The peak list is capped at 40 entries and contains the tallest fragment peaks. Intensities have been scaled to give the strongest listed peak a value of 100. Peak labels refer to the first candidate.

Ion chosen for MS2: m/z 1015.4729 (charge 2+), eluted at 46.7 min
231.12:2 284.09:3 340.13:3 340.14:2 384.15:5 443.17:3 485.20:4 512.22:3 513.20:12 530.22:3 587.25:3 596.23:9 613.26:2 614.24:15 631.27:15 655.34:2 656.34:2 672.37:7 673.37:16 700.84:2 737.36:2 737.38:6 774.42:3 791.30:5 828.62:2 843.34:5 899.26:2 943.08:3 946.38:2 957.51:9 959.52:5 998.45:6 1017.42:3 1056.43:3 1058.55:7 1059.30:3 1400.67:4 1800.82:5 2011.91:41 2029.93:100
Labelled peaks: {"b4-NH3": 384.15, "b5-H2O": 512.22, "b5-NH3": 513.20, "b5": 530.22, "b6-H2O": 613.26, "b6-NH3": 614.24, "b6": 631.27, "y6-NH3": 655.34, "y6": 672.37, "b8": 843.34, "y9": 957.51, "y10": 1058.55, "y17": 1800.82, "parent": 2029.93}
Interpretation: QTGNETPDETPSTPLSNNK - 0.90
Molecular formula: C82H132N24O36 | Monoisotopic mass: 2028.9236 Da | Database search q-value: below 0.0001 | Precursor neutral mass: 2028.931 Da

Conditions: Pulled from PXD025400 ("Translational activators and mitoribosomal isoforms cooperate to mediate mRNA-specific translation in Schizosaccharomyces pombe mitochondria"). Taxonomy: Schizosaccharomyces pombe 927. Conditions of this sample: material: mitochondria; extract: anti-cMyc immunoprecipitate. Digest: trypsin. Spectra from timsTOF Pro.